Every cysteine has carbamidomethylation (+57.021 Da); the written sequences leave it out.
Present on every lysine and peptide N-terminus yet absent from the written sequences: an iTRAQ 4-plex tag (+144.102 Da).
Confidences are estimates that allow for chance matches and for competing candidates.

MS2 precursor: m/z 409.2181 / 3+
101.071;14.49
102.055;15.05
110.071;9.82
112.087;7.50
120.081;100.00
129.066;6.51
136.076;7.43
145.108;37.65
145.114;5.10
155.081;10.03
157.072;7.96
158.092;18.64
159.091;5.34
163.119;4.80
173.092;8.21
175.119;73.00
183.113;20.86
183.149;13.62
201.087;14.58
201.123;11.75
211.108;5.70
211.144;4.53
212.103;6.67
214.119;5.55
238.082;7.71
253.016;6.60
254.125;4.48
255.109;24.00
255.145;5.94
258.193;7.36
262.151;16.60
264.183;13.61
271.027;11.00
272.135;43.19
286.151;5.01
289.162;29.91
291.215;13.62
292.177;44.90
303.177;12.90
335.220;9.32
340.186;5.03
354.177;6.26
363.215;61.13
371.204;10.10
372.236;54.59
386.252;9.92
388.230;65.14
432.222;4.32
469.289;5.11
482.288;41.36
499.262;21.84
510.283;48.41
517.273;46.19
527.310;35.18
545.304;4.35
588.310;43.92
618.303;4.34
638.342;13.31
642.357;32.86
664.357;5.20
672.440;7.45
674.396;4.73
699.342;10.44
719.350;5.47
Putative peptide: FAFQAEVNR
Confidence in the match: 99%
Modifications: only the fixed ones
Chemical formula: C53[13C]3H84N15[15N]O15
Matched intensity: 66%
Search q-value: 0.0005
Organism: Mus musculus
Observed mass: 1224.632 Da
Residues whose order the peaks leave open: none
Peak identities:
y1 175.119
y2 289.162
y3 388.230
y4 517.273
y5 588.310
y7++ 432.222
b1 292.177
b2 363.215
b3 510.283
b4 638.342
y1-NH3 158.092
y2-NH3 272.135
y3-NH3 371.204
y4-H2O 499.262
y6-NH3 699.342
a1 264.183
a2 335.220
a3 482.288
internal-AE-CO 173.092
internal-AE 201.087
internal-VN 214.119
Imm-Q 101.071
Imm-E 102.055
Imm-R-NH3 112.087
Imm-F 120.081
tag ion 145.108

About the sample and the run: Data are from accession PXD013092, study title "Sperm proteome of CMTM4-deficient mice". Organism(s): Mus musculus. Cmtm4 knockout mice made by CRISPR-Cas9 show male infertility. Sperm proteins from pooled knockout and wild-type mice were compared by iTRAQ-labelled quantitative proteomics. Sample conditions: material: sperm; itraq mix: Cmtm4 knockout and wild type. Protease: trypsin. Instrument for these spectra: Q Exactive.